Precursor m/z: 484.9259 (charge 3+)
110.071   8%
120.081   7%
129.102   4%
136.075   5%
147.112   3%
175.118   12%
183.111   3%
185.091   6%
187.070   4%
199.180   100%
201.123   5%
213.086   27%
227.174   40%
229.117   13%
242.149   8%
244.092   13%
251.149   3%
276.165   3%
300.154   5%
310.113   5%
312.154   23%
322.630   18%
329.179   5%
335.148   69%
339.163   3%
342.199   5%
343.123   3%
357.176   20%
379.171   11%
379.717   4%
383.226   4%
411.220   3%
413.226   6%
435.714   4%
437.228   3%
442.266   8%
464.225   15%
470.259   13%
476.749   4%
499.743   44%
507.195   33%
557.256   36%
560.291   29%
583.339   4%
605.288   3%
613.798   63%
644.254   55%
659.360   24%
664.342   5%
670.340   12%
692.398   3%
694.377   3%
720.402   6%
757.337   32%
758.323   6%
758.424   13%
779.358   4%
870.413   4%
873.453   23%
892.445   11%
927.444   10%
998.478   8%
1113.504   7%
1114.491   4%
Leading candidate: LLLDAGLLHGDC(+57.02)R
P(correct): 99%
Other candidates: none in contention
Mods: carbamidomethylation on C12
Chemical formula: C62H105N19O19S
Explained intensity: 71%
Cleavages seen: 11 of 12
Order not shown by the fragments: G10-D11
Peak labels: 110.071 [imm. H], 175.118 [y(1)], 187.070 [internal DA], 199.180 [a(2)], 201.123 [internal LD-CO], 227.174 [b(2)], 229.117 [internal LD], 242.149 [internal AGL], 244.092 [internal DAG], 251.149 [internal LH], 300.154 [internal LDA], 310.113 [internal HGD], 322.630 [y(5)++], 335.148 [y(2)], 342.199 [internal LLD], 357.176 [internal LDAG], 379.171 [y(6)++], 435.714 [y(7)++], 464.225 [y(8)++], 499.743 [y(9)++], 507.195 [y(4)], 557.256 [y(10)++], 583.339 [b(6)], 605.288 [y(11)-NH3++], 613.798 [y(11)++], 644.254 [y(5)], 670.340 [y(12)++], 757.337 [y(6)], 870.413 [y(7)], 927.444 [y(8)], 998.478 [y(9)], 1113.504 [y(10)]

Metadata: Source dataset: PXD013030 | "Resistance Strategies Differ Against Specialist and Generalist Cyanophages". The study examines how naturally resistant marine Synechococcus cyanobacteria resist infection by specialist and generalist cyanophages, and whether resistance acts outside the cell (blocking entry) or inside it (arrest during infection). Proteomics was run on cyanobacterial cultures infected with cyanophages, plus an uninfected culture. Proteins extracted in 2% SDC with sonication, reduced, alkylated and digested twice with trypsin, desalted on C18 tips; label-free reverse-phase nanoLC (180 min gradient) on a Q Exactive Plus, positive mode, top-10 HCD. Experimental condition: organism: Synechococcus; treatment: cyanophage infection. Digestion enzyme: trypsin. Ions fragmented via HCD.